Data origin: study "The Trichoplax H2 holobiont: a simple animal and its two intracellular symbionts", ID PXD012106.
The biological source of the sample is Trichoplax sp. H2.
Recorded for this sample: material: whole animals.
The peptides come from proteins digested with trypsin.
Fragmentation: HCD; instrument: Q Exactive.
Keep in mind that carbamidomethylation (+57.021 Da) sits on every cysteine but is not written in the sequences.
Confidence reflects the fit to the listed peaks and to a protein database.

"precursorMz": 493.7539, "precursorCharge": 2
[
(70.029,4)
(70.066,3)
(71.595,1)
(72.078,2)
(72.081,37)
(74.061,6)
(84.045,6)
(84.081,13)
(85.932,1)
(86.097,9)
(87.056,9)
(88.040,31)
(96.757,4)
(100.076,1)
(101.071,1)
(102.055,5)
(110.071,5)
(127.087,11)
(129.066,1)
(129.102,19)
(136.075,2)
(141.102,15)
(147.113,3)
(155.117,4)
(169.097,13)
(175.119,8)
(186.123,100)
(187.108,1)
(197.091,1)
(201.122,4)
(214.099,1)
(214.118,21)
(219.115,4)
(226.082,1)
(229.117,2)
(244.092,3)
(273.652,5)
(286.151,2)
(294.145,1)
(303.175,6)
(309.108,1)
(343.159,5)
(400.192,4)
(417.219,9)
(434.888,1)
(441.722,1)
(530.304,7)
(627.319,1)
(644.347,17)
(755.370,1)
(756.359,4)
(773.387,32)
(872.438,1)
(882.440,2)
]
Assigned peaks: 175.119 y1 | 303.175 y2 | 417.219 y3 | 530.304 y4 | 644.347 y5 | 773.387 y6 | 214.118 b2 | 343.159 b3 | 286.151 y2-NH3 | 400.192 y3-NH3 | 627.319 y5-NH3 | 755.370 y6-H2O | 756.359 y6-NH3 | 197.091 b2-NH3 | 87.056 a1 | 186.123 a2 | 201.122 internal VE-CO | 226.082 internal EN-H2O | 229.117 internal VE | 244.092 internal EN | 72.081 imm V | 84.045 imm E-H2O | 86.097 imm L/I | 101.071 imm Q | 102.055 imm E
Hits:
1. NVENINQR	near certain, 99%
Modified residues: none
Elemental formula: C39H67N15O15
Calculated mass: 985.4941 Da
Precursor error: -0.9 ppm
Explained intensity: 65%
Backbone bonds with an ion: 6 of 7
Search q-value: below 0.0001
Source protein: Large ribosomal subunit protein eL30 (TRIADDRAFT_64110, B3S295)
Position in protein: 10-17
Neutral mass: 985.493 Da